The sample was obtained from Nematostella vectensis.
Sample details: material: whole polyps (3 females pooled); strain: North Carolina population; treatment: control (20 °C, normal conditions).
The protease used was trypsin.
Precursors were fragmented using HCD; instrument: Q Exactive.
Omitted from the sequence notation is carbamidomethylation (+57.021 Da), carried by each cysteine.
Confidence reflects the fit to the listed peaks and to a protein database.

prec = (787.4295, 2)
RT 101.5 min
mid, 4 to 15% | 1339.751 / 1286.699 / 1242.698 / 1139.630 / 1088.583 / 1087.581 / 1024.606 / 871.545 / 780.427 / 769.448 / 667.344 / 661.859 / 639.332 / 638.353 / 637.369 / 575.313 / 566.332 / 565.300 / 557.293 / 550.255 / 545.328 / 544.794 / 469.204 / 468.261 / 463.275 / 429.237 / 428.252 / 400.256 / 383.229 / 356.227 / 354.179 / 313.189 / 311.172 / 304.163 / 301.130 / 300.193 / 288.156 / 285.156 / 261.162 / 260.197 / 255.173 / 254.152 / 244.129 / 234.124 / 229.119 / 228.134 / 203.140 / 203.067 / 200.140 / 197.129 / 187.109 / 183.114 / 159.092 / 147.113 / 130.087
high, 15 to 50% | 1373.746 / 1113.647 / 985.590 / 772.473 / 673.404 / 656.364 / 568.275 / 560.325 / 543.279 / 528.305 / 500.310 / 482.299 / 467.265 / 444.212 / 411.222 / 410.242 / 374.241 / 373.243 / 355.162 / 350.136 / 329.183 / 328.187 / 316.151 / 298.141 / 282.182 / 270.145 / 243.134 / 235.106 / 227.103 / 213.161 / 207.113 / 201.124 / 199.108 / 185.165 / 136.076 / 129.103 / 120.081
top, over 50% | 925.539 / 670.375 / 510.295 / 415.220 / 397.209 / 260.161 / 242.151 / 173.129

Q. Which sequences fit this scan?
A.
#1 YAPEQNVVIWNIK, 99%

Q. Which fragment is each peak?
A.
147.113	y1
260.197	y2
374.241	y3
560.325	y4
673.404	y5
772.473	y6
871.545	y7
985.590	y8
1113.647	y9
1242.698	y10
1339.751	y11
670.375	y11++
235.106	b2
129.103	y1-H2O
130.087	y1-NH3
661.859	y11-NH3++
207.113	a2
304.163	a3
298.141	internal APE
313.189	internal NVV
355.162	internal PEQ
469.204	internal PEQN
568.275	internal PEQNV
667.344	internal PEQNVV
136.076	imm. Y
159.092	imm. W

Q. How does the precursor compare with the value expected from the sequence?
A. We calculate m/z 787.4223, so the error is +9.2 ppm.